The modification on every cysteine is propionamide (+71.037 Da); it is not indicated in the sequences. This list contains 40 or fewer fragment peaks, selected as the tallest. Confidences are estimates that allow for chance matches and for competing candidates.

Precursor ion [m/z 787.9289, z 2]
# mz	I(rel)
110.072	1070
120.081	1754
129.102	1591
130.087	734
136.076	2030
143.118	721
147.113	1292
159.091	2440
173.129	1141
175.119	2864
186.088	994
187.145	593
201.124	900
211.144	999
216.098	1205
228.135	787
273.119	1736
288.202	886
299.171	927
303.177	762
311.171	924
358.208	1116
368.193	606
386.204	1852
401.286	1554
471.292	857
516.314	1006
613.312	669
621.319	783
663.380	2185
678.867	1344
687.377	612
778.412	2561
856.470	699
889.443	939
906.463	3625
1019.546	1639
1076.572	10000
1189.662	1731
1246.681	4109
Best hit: ISQGLGLQDFDLIR
Assignment confidence: confident, 99%
Alternative assignments: -
Modified residues: none; Monoisotopic mass: 1573.8464 Da; Share of listed intensity explained: 75%; Cleavages seen: 12 of 13; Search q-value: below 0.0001
Fragment assignments:
m/z 175.12: y(1)+
m/z 288.20: y(2)+
m/z 401.29: y(3)+
m/z 516.31: y(4)+
m/z 663.38: y(5)+
m/z 778.41: y(6)+
m/z 906.46: y(7)+
m/z 1019.55: y(8)+
m/z 1076.57: y(9)+
m/z 1189.66: y(10)+
m/z 1246.68: y(11)+
m/z 201.12: b(2)+
m/z 386.20: b(4)+
m/z 889.44: y(7)-NH3+
m/z 678.87: y(12)-H2O++
m/z 311.17: b(3)-H2O+
m/z 368.19: b(4)-H2O+
m/z 173.13: a(2)+
m/z 358.21: a(4)+
m/z 186.09: internal QG
m/z 216.10: internal SQ
m/z 228.14: internal GLG
m/z 273.12: internal SQG
m/z 299.17: internal QGL
m/z 120.08: Imm-F

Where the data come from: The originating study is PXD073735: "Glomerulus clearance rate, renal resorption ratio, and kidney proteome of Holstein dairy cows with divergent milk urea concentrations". The sample analysed here came from Bos taurus. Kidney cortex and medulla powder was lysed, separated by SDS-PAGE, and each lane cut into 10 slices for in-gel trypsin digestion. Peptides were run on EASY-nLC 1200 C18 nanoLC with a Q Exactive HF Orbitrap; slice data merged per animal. Recorded for this sample: strain: German Holstein; material: kidney cortex and medulla; medium: total mixed ration, 15% crude protein. The peptides come from proteins digested with trypsin. Source instrument: Q Exactive HF.